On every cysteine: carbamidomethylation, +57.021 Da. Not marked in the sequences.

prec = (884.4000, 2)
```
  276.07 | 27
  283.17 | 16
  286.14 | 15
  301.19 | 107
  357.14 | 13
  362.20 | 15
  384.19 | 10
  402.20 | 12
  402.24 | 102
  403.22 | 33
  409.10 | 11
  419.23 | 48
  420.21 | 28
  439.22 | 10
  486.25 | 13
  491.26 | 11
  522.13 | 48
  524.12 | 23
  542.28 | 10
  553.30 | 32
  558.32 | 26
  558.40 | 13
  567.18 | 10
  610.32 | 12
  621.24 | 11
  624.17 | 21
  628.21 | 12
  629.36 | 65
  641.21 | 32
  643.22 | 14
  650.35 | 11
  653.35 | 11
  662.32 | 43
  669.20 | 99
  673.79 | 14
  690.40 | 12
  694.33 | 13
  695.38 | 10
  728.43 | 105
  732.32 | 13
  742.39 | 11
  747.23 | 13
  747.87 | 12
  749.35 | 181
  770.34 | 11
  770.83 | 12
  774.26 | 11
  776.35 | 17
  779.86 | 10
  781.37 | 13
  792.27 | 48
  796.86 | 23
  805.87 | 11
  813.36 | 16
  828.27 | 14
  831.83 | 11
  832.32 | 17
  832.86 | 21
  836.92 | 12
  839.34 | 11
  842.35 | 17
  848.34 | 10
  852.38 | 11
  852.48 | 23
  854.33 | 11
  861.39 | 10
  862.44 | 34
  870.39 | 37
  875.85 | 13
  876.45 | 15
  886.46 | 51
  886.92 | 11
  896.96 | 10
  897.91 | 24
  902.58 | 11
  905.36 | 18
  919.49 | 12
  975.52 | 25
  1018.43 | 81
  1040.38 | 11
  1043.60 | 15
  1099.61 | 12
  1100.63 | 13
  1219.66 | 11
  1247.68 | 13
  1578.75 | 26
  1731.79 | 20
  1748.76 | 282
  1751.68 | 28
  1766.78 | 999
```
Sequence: N[+0.9840]CMDFGTNVVAGVTPGK - moderate, 80%
What each peak is: 301.19 (y3+), 402.24 (y4+), 522.13 (b4+), 558.32 (y6+), 629.36 (y7+), 641.21 (a5+), 669.20 (b5+), 728.43 (y8+), 1040.38 (b9+), 1099.61 (y12+)

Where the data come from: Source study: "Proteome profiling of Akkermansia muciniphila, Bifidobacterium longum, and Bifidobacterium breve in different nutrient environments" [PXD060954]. Biological source: Akkermansia muciniphila ATCC BAA-835. Conditions of this sample: strain: ATCC BAA-835; treatment: monoculture; medium: BHI base medium; material: cell pellet; time: 24 h. Proteolysis was carried out with trypsin. The mass spectrometer used for acquisition was timsTOF Pro.